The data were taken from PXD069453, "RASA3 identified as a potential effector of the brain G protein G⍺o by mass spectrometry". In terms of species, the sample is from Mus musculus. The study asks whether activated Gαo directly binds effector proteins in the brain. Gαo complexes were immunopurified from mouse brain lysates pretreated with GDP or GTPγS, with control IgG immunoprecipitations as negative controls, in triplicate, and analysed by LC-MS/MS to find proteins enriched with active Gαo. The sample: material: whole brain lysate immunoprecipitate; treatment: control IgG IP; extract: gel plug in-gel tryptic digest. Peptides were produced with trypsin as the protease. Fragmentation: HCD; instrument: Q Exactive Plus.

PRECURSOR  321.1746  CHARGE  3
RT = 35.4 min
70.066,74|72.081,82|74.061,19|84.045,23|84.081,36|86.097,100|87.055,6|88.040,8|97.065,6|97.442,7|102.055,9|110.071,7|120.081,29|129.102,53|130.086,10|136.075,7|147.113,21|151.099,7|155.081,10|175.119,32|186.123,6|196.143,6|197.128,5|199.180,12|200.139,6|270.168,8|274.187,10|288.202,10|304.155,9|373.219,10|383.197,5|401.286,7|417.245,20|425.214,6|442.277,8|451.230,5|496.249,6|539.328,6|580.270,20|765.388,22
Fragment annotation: 175.119 = y(1); 451.230 = y(3); 580.270 = y(4); 765.388 = y(6); 383.197 = y(6)^2; 197.128 = b(2); 70.066 = immonium P; 72.081 = immonium V; 84.045 = immonium E-H2O; 84.081 = immonium K-NH3; 102.055 = immonium E; 120.081 = immonium F
Top hit: VPGKEEFR, 95%
Mods: none; Formula: C43H68N12O13; Precursor error: -0.9 ppm; Protein match: Syndetin (Vps50, Q8CI71); Location: 31-38; Taxon: Mus musculus; Order not shown by the fragments: V1-P2, G3-K4, E6-F7